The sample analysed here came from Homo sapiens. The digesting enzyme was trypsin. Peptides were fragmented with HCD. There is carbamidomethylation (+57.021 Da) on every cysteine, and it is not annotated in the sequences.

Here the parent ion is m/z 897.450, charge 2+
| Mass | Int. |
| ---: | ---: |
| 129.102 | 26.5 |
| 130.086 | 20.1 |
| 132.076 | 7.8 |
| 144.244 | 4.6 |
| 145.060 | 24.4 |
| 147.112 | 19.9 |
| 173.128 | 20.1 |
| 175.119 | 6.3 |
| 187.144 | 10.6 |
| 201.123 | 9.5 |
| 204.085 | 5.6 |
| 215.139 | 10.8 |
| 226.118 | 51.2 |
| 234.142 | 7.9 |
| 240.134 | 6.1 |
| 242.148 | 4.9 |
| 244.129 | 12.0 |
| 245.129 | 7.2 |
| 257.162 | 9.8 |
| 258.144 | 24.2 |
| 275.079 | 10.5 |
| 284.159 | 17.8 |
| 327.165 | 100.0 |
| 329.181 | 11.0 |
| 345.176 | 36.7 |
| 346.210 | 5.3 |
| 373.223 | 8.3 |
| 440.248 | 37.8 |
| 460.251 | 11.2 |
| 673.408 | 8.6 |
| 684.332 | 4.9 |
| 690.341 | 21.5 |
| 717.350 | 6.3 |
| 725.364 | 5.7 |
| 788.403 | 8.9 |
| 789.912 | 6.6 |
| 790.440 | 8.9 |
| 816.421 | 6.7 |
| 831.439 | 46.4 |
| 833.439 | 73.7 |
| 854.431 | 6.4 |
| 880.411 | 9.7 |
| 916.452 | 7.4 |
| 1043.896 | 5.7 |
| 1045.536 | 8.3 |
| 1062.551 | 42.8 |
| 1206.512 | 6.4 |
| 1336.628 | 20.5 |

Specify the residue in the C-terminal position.
K, lysine.

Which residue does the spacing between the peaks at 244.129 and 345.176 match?
The interval measures 101.047 and matches threonine (T), residue mass 101.048.

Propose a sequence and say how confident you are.
  (carb)-TVTINCPFKTENAQK (prob. 0.99)

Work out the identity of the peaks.
ion	m/z
y(1)-H2O	129.102
y(1)-NH3	130.086
b(1)	145.060
y(1)	147.112
internal VT-CO	173.128
internal TI-CO	187.144
internal VT	201.123
internal TI	215.139
b(2)-H2O	226.118
b(2)	244.129
internal PF	245.129
y(2)-H2O	257.162
y(2)-NH3	258.144
internal NC	275.079
b(3)-H2O	327.165
y(3)-NH3	329.181
b(3)	345.176
y(3)	346.210
internal PFK	373.223
b(4)-H2O	440.248
y(4)	460.251
y(6)	690.341
internal PFKTEN	717.350
y(12) 2+	725.364
y(14)-H2O 2+	816.421
y(9)-NH3	1045.536
y(9)	1062.551
y(11)	1336.628